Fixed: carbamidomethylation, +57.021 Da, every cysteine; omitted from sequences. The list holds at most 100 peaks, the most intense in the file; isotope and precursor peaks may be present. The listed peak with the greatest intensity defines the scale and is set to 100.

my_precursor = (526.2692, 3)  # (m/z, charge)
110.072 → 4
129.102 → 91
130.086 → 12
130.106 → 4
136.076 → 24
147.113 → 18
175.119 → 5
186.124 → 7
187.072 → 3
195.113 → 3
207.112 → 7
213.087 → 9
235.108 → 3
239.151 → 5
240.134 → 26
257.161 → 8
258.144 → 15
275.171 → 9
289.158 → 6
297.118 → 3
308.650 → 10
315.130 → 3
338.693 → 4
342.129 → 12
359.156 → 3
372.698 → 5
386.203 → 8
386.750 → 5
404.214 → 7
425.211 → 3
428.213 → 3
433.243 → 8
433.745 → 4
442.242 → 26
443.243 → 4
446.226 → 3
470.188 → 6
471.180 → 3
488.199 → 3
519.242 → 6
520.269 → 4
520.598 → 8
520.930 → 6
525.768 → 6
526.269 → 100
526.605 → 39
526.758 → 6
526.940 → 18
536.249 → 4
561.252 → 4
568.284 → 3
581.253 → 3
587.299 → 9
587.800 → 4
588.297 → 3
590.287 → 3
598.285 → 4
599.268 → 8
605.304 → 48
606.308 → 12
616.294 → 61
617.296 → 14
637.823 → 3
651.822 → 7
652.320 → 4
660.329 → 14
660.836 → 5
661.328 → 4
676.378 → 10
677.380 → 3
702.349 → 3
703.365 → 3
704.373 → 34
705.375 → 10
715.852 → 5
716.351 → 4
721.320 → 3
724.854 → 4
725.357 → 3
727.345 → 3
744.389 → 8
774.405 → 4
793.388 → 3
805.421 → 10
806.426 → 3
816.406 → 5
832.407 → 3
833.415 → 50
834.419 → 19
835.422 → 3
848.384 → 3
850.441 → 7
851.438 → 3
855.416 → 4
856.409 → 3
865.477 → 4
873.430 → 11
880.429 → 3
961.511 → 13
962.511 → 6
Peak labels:
m/z 147.113: y1
m/z 275.171: y2
m/z 404.214: y3
m/z 519.242: y4
m/z 616.294: y5
m/z 308.650: y5^2
m/z 744.389: y6
m/z 372.698: y6^2
m/z 873.430: y7
m/z 568.284: y9^2
m/z 442.242: b4
m/z 605.304: b5
m/z 704.373: b6
m/z 833.415: b7
m/z 961.511: b8
m/z 587.299: b10^2
m/z 651.822: b11^2
m/z 715.852: b12^2
m/z 129.102: y1-H2O
m/z 130.086: y1-NH3
m/z 257.161: y2-H2O
m/z 258.144: y2-NH3
m/z 386.203: y3-H2O
m/z 598.285: y5-H2O
m/z 599.268: y5-NH3
m/z 855.416: y7-H2O
m/z 856.409: y7-NH3
m/z 428.213: y7-H2O^2
m/z 239.151: b2-NH3
m/z 425.211: b4-NH3
m/z 676.378: a6
m/z 805.421: a7
m/z 520.269: precursor-H2O^3
m/z 520.598: precursor-NH3^3
m/z 526.269: precursor^3
m/z 187.072: int AD
m/z 213.087: int PD
m/z 342.129: int PDE
m/z 470.188: int PDEQ
m/z 136.076: imm Y
m/z 130.106: y1-H2O iso1
m/z 443.243: b4 iso1
m/z 520.930: precursor-NH3^3 iso1
m/z 526.605: precursor^3 iso1
m/z 526.940: precursor^3 iso2
m/z 587.800: b10^2 iso1
m/z 588.297: b10^2 iso2
m/z 606.308: b5 iso1
m/z 617.296: y5 iso1
m/z 652.320: b11^2 iso1
m/z 677.380: a6 iso1
m/z 705.375: b6 iso1
m/z 716.351: b12^2 iso1
m/z 806.426: a7 iso1
m/z 834.419: b7 iso1
m/z 835.422: b7 iso2
m/z 962.511: b8 iso1
Best candidate: VRADYVEKPDEQK
Confidence: 99%
Mods: none; Molecular formula: C68H109N19O24; Bond coverage: 9 of 12; Measured neutral mass: 1575.786 Da; Order taken from the database: V1-D4

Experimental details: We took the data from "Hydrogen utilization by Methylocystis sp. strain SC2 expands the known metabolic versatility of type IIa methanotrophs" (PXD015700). The sample was obtained from Methylocystis hydrogenophila. Recorded for this sample: strain: SC2; material: cells. Protease: trypsin. Measured on Q Exactive.